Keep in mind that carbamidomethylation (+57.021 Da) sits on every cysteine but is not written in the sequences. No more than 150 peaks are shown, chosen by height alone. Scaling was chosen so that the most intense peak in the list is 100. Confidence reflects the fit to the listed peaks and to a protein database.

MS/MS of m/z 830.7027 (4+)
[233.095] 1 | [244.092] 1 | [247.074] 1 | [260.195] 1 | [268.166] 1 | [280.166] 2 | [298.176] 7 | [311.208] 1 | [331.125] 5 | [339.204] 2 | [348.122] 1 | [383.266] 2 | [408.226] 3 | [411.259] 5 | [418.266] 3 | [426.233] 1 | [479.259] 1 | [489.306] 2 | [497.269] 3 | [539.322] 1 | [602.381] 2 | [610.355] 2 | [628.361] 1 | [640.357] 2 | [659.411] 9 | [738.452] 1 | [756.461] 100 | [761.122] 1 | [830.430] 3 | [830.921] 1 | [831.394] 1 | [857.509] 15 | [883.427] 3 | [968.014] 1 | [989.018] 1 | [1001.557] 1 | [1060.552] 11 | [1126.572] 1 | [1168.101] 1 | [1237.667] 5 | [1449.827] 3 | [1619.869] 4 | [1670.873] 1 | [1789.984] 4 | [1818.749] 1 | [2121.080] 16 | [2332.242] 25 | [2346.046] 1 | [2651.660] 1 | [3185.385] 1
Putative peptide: IVPSLIQTGKFQHPWVGISGADMTPGLASALK
How sure: 90%
Lower-ranked matches: n/a
Formula: C152H243N39O42S
Theoretical neutral mass: 3318.7799 Da
Precursor mass error: +0.6 ppm
Species: Nitrososphaera viennensis
Measured neutral mass: 3318.782 Da
Fragment ions: {"233.095": "MT internal", "244.092": "GAD internal", "247.074": "DM internal", "260.195": "y2", "268.166": "PGL internal", "280.166": "PSL-H2O internal", "298.176": "PSL internal", "331.125": "SGAD internal", "339.204": "PGLA internal", "348.122": "DMT internal", "411.259": "PSLI internal", "418.266": "y4", "426.233": "PGLAS internal", "489.306": "y5", "497.269": "PGLASA internal", "539.322": "PSLIQ internal", "602.381": "y6", "659.411": "y7", "738.452": "y8-H2O", "756.461": "y8", "857.509": "y9", "1001.557": "b18^2", "1449.827": "b13", "2332.242": "b22"}

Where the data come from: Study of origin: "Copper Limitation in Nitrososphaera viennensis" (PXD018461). The sample is from Nitrososphaera viennensis EN76. The enzyme used for digestion was trypsin. What were the spectra measured on? Q Exactive Plus. The software merged each recognised isotope cluster into one peak at charge 1.